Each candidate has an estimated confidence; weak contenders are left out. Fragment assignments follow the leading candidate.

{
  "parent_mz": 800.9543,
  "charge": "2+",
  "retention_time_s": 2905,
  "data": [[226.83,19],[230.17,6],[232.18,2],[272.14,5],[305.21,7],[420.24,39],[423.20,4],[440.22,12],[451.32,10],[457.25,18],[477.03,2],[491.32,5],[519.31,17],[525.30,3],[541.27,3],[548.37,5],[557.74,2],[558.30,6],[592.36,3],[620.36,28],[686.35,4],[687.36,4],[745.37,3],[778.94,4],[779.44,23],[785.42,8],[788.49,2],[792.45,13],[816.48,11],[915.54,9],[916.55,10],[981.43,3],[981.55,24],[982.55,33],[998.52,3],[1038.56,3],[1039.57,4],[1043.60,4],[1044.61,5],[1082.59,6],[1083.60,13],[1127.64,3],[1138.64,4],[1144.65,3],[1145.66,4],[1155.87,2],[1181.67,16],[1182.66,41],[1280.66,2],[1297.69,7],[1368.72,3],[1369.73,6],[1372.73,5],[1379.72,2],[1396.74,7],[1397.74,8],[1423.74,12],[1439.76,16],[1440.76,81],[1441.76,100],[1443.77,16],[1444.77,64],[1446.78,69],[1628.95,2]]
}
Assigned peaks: 272.14 [y2-NH3+]; 305.21 [whole tag]; 420.24 [b1+]; 440.22 [y4-NH3+]; 457.25 [y4+]; 491.32 [a2+]; 519.31 [b2+]; 525.30 [int. PVVQT]; 541.27 [y5-NH3+]; 558.30 [y5+]; 592.36 [a3+]; 620.36 [b3+]; 686.35 [y6+]; 785.42 [y7+]; 816.48 [b5+]; 915.54 [b6+]; 916.55 [b6+ isotope]; 981.55 [y9+]; 1043.60 [b7+]; 1044.61 [b7+ isotope]; 1082.59 [y10+]; 1144.65 [b8+]; 1181.67 [y11+]
Top candidate: (+304.21)-DVTPVVQTPANR
Estimated probability: 99%
PTMs: a TMTpro tag on the N-terminus
Precursor error: +2.2 ppm
Taxon: Bdellovibrio bacteriovorus

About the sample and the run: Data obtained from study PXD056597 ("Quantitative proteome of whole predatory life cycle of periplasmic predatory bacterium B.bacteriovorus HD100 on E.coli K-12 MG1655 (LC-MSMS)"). The sample was prepared from Bdellovibrio bacteriovorus HD100. Conditions of this sample: strain: HD100 and K-12 MG1655; material: cell pellet; genotype: wild type; medium: Ca/HEPES buffer. The peptides come from proteins digested with trypsin. Instrument of acquisition: Orbitrap Fusion Lumos.